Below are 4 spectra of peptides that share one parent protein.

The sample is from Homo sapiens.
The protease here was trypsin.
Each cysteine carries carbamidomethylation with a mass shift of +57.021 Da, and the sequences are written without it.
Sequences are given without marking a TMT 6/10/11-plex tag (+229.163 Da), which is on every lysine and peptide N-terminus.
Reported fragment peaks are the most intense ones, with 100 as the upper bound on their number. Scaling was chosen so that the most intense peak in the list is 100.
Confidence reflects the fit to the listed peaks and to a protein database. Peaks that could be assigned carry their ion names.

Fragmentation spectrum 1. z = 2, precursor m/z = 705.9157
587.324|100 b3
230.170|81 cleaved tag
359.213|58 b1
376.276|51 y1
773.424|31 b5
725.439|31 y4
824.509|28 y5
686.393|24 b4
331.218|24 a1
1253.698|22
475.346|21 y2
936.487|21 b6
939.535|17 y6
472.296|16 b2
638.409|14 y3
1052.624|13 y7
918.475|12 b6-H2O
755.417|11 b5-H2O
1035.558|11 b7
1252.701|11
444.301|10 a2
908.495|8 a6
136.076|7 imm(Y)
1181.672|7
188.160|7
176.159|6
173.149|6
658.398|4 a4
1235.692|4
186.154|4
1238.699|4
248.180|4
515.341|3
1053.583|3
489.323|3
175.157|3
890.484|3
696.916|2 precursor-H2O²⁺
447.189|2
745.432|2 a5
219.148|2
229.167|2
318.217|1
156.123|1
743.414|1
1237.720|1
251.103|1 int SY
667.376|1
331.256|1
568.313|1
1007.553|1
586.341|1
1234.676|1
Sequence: EIDVSYVK
Probability: 99%
Close rivals: none in contention

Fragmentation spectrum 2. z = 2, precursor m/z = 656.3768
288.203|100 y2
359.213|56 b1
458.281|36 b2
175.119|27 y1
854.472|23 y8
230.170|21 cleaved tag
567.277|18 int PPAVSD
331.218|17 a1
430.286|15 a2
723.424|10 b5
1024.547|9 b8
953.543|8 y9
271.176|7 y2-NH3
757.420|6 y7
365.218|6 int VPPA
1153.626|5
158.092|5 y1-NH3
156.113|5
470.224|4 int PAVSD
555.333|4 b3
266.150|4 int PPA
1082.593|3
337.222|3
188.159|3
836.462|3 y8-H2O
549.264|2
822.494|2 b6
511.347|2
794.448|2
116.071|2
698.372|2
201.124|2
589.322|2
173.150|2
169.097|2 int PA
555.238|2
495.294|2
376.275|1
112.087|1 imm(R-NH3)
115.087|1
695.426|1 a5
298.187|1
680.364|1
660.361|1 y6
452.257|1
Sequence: EVPPAVSDIR
Probability: 99%
Close rivals: none in contention

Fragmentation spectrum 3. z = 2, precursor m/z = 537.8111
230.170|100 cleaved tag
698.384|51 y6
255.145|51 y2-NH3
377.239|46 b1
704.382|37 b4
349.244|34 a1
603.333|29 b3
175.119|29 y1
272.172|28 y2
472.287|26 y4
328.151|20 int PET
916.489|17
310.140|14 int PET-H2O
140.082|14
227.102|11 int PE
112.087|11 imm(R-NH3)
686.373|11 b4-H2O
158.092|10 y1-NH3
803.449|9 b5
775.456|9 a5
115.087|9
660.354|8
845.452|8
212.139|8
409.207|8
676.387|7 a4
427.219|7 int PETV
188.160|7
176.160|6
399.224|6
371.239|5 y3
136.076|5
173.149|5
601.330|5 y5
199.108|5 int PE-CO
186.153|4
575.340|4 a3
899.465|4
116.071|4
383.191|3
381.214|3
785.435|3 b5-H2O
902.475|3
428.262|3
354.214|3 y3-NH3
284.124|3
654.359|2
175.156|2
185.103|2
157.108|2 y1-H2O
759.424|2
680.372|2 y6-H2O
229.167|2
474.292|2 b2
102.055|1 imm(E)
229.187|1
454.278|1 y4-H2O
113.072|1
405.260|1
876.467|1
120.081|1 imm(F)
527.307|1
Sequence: FPETVPR
Probability: 99%
Close rivals: none in contention

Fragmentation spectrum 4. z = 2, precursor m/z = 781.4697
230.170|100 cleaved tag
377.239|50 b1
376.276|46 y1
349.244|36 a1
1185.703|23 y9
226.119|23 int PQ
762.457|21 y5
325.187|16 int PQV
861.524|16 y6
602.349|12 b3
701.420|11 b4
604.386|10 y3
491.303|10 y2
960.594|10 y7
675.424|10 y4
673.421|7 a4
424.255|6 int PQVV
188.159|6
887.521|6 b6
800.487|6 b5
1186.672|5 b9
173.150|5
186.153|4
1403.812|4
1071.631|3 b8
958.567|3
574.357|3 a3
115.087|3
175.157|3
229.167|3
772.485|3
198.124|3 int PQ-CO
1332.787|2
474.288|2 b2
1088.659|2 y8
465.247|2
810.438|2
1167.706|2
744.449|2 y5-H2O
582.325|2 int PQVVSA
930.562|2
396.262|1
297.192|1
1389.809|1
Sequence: FPQVVSALDK
Probability: 99%
Close rivals: none in contention

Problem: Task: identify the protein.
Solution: Ephrin type-B receptor 4 (EPHB4, P54760).

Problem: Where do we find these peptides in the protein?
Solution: FPETVPR (207-213), EVPPAVSDIR (432-441), EIDVSYVK (609-616), FPQVVSALDK (867-876).

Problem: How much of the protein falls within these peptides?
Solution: That is 35 of 987 residues, so 4%.